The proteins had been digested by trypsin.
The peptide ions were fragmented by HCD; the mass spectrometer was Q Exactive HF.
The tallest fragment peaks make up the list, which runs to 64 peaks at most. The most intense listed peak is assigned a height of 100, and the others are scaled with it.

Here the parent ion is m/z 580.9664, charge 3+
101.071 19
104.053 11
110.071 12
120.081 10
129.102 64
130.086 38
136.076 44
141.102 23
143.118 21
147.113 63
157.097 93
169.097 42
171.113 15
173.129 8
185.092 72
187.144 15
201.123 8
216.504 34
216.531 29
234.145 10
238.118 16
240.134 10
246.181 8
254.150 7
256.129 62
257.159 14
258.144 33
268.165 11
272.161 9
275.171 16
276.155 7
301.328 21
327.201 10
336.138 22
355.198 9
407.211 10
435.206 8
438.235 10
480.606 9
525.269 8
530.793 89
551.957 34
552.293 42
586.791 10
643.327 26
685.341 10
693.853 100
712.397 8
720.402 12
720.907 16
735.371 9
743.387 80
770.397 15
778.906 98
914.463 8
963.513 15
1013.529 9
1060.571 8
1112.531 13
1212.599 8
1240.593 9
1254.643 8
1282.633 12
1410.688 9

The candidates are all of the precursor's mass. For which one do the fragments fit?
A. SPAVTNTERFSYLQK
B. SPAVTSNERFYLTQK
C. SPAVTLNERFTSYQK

C. The b and y ions that match come to 9 for A, 9 for B and 12 for C.

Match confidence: firm
Explained peaks: y1 (147.11), y2 (275.17), y3 (438.24), y4 (525.27), y9^2+ (586.79), y10^2+ (643.33), y11^2+ (693.85), y12^2+ (743.39), y13^2+ (778.91), y14^3+ (551.96), b2 (185.09), b3 (256.13), b4 (355.20), y1-18 (129.10), y1-17 (130.09), y2-18 (257.16), y2-17 (258.14), y11-17^2+ (685.34), y13-17^2+ (770.40), b3-18 (238.12), a2 (157.10), a4 (327.20), internal-PA-28 (141.10), internal-AV-28 (143.12), internal-PA (169.10), internal-AV (171.11), internal-VT-28 (173.13), internal-VT (201.12), internal-AVT-18 (254.15), internal-PAV (268.17), internal-AVT (272.16), imm. Q (101.07), imm. F (120.08), imm. Y (136.08), y14^3+ isotope (552.29)